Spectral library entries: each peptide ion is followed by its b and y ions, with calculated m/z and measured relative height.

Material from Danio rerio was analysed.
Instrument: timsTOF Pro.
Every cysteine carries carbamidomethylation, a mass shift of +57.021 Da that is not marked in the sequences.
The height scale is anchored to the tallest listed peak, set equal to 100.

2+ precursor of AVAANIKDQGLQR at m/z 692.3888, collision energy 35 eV
• 242.15, 23 (b(3))
• 303.18, 8 (y(2))
• 313.19, 58 (b(4))
• 416.26, 43 (y(3))
• 427.23, 59 (b(5))
• 473.28, 75 (y(4))
• 540.31, 58 (b(6))
• 601.34, 100 (y(5))
• 668.41, 17 (b(7))
• 716.37, 10 (y(6))
• 783.44, 28 (b(8))
• 844.46, 15 (y(7))
• 911.49, 31 (b(9))
• 957.55, 27 (y(8))
• 968.52, 9 (b(10))
• 1071.59, 31 (y(9))
• 1081.60, 40 (b(11))
• 1142.63, 7 (y(10))
• 1213.66, 14 (y(11))

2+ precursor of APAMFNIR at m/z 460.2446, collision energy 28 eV
• 240.13, 8 (b(3))
• 288.20, 52 (y(2))
• 371.17, 77 (b(4))
• 402.25, 51 (y(3))
• 549.31, 38 (y(4))
• 680.35, 100 (y(5))
• 751.39, 72 (y(6))
• 848.44, 31 (y(7))

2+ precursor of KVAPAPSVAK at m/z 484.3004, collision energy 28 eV
• 218.15, 23 (y(2))
• 228.17, 16 (b(2))
• 299.21, 18 (b(3))
• 317.22, 15 (y(3))
• 396.26, 12 (b(4))
• 404.25, 14 (y(4))
• 467.30, 32 (b(5))
• 501.30, 94 (y(5))
• 564.35, 13 (b(6))
• 572.34, 17 (y(6))
• 651.38, 10 (b(7))
• 669.39, 100 (y(7))
• 740.43, 45 (y(8))
• 750.45, 6 (b(8))
• 821.49, 8 (b(9))
• 839.50, 23 (y(9))

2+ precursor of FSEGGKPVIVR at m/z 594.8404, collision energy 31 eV
• 235.11, 2 (b(2))
• 274.19, 6 (y(2))
• 364.15, 5 (b(3))
• 387.27, 5 (y(3))
• 421.17, 2 (b(4))
• 478.19, 2 (b(5))
• 486.34, 5 (y(4))
• 583.39, 100 (y(5))
• 606.29, 5 (b(6))
• 703.34, 2 (b(7))
• 711.49, 10 (y(6))
• 768.51, 9 (y(7))
• 802.41, 5 (b(8))
• 825.53, 17 (y(8))
• 915.49, 4 (b(9))
• 954.57, 5 (y(9))
• 1014.56, 4 (b(10))
• 1041.61, 5 (y(10))

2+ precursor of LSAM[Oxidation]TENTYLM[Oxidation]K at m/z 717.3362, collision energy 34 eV
• 272.16, 47 (b(3))
• 294.15, 48 (y(2))
• 407.23, 97 (y(3))
• 419.20, 84 (b(4))
• 520.24, 13 (b(5))
• 570.30, 45 (y(4))
• 649.29, 28 (b(6))
• 671.34, 96 (y(5))
• 763.33, 14 (b(7))
• 785.39, 52 (y(6))
• 864.38, 8 (b(8))
• 914.43, 47 (y(7))
• 1015.48, 100 (y(8))
• 1027.44, 6 (b(9))
• 1162.51, 25 (y(9))
• 1233.55, 6 (y(10))
• 1320.58, 27 (y(11))

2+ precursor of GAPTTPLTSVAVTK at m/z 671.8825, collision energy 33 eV
• 226.12, 11 (b(3))
• 248.16, 21 (y(2))
• 327.17, 16 (b(4))
• 347.23, 24 (y(3))
• 418.27, 28 (y(4))
• 428.21, 63 (b(5))
• 517.33, 16 (y(5))
• 525.27, 21 (b(6))
• 604.37, 30 (y(6))
• 638.35, 8 (b(7))
• 705.41, 36 (y(7))
• 818.50, 9 (y(8))
• 915.55, 100 (y(9))
• 1016.60, 40 (y(10))
• 1117.65, 4 (y(11))
• 1214.70, 11 (y(12))

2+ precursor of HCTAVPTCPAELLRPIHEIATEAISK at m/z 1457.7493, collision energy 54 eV
• 298.10, 44 (b(2))
• 470.18, 23 (b(4))
• 569.25, 100 (b(5))
• 648.36, 12 (y(6))
• 719.39, 59 (y(7))
• 832.48, 13 (y(8))

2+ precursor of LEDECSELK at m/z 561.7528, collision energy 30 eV
• 243.13, 21 (b(2))
• 260.20, 10 (y(2))
• 358.16, 13 (b(3))
• 389.24, 16 (y(3))
• 476.27, 31 (y(4))
• 487.20, 15 (b(4))
• 636.30, 34 (y(5))
• 647.23, 15 (b(5))
• 734.27, 10 (b(6))
• 765.34, 30 (y(6))
• 863.31, 6 (b(7))
• 880.37, 100 (y(7))
• 1009.41, 35 (y(8))

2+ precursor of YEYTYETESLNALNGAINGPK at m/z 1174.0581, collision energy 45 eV
• 244.17, 15 (y(2))
• 293.11, 24 (b(2))
• 301.19, 28 (y(3))
• 415.23, 51 (y(4))
• 456.18, 30 (b(3))
• 528.31, 24 (y(5))
• 557.22, 54 (b(4))
• 599.35, 30 (y(6))
• 656.37, 63 (y(7))
• 720.29, 73 (b(5))
• 770.42, 100 (y(8))
• 849.33, 32 (b(6))
• 883.50, 70 (y(9))
• 950.38, 47 (b(7))
• 954.54, 54 (y(10))
• 1068.58, 85 (y(11))
• 1079.42, 31 (b(8))
• 1166.45, 34 (b(9))
• 1181.66, 23 (y(12))
• 1268.70, 29 (y(13))
• 1279.54, 27 (b(10))
• 1393.58, 13 (b(11))
• 1397.74, 9 (y(14))
• 1464.62, 3 (b(12))
• 1498.79, 9 (y(15))
• 1577.70, 3 (b(13))
• 1627.83, 11 (y(16))
• 1691.74, 3 (b(14))

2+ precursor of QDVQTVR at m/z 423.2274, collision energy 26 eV
• 244.09, 56 (b(2))
• 274.19, 52 (y(2))
• 343.16, 43 (b(3))
• 375.24, 79 (y(3))
• 503.29, 100 (y(4))
• 602.36, 57 (y(5))
• 717.39, 53 (y(6))